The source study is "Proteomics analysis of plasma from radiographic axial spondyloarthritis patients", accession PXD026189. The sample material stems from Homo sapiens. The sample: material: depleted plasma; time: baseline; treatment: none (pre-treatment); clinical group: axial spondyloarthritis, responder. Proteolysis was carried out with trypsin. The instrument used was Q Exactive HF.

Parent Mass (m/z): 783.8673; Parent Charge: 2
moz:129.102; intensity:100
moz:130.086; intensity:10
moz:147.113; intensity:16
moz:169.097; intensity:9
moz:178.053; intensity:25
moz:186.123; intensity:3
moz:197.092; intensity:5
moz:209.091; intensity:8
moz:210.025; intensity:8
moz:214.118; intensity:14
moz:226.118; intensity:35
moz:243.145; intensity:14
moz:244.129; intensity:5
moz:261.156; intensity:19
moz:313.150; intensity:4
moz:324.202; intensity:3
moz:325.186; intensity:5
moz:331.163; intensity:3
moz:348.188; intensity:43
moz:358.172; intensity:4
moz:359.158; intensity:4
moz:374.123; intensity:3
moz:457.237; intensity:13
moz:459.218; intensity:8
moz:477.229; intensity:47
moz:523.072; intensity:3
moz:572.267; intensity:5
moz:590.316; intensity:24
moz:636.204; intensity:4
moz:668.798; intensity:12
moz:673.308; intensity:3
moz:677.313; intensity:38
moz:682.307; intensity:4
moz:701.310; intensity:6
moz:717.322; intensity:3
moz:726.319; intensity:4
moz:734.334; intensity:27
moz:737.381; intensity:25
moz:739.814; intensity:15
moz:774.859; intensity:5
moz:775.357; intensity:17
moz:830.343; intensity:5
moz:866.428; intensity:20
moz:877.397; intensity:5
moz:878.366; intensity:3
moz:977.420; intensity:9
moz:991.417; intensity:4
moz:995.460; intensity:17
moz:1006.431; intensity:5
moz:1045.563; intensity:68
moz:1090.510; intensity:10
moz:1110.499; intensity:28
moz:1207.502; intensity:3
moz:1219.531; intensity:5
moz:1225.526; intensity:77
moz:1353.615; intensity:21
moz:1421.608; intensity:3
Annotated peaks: 129.102 -> y1-H2O, 130.086 -> y1-NH3, 147.113 -> y1, 186.123 -> a2, 197.092 -> b2-NH3, 214.118 -> b2, 243.145 -> y2-H2O, 244.129 -> y2-NH3, 261.156 -> y2, 324.202 -> b3-H2O, 325.186 -> b3-NH3, 331.163 -> y3-NH3, 348.188 -> y3, 358.172 -> internal-NKD, 359.158 -> internal-KDD, 457.237 -> b4, 459.218 -> y4-H2O, 477.229 -> y4, 572.267 -> b5, 590.316 -> y5, 668.798 -> y11-NH3++, 677.313 -> y11++, 701.310 -> b6, 734.334 -> y12++, 737.381 -> y6, 774.859 -> prec-H2O++, 775.357 -> prec-NH3++, 830.343 -> b7, 866.428 -> y7, 977.420 -> b8, 995.460 -> y8, 1090.510 -> b9, 1110.499 -> y9, 1207.502 -> y10-H2O, 1219.531 -> b10, 1225.526 -> y10, 1353.615 -> y11
Peptide call: VNKDDEEFIESNK, 99%
Elemental formula: C66H103N17O27 | Error: -0.6 ppm | Explained intensity: 75% | Bond coverage: 12 of 12 | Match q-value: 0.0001 | Protein match: Ceruloplasmin (CP, P00450) | Location: 945-957 | Precursor neutral mass: 1565.720 Da | Order not fixed by the main ion series: none